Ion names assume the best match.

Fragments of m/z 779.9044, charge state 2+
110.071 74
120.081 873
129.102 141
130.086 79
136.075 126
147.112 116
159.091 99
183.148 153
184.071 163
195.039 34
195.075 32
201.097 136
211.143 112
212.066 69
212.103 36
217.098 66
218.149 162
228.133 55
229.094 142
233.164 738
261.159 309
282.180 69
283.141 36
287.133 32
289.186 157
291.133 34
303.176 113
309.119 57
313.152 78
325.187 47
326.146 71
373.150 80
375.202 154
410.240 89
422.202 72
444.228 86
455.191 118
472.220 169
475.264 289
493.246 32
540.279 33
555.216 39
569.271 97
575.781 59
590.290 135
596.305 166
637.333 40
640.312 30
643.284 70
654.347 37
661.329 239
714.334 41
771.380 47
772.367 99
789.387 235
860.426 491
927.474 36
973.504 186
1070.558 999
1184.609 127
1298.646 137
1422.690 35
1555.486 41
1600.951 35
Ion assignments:
  147.112 y(1)+
  218.149 y(2)+
  289.186 y(3)+
  475.264 y(4)+
  590.290 y(5)+
  661.329 y(6)+
  789.387 y(7)+
  860.426 y(8)+
  973.504 y(9)+
  1070.558 y(10)+
  1184.609 y(11)+
  1298.646 y(12)+
  261.159 b(2)+
  375.202 b(3)+
  129.102 y(1)-H2O+
  130.086 y(1)-NH3+
  772.367 y(7)-NH3+
  422.202 y(8)-NH3++
  472.220 b(4)-NH3+
  569.271 b(5)-NH3+
  233.164 a(2)+
  771.380 p-NH3++
  183.148 PL-CO internal
  201.097 NN-CO internal
  211.143 PL internal
  212.103 NP internal
  228.133 IN internal
  229.094 NN internal
  282.180 PLA internal
  325.187 NPL internal
  326.146 NNP internal
  373.150 ADW internal
  410.240 PLAQ internal
  596.305 PLAQAD internal
  120.081 immonium F
  159.091 immonium W
Best match: FINNPLAQADWAAK
Probability: 99%
Precursor mass error: +0.2 ppm
Intensity explained: 82%
Cleavages seen: 12 of 13
Cleavage: one end was not made by the enzyme

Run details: Source organism: Rattus norvegicus. Sample details: material: bone marrow mesenchymal stem cells (lysate); pull-down: anti-IPO7 antibody; extract: immunoprecipitate. The digesting enzyme was trypsin. Measurements were performed with Q Exactive as the instrument. Fragment m/z values are singly charged equivalents where a charge could be assigned, and as recorded otherwise.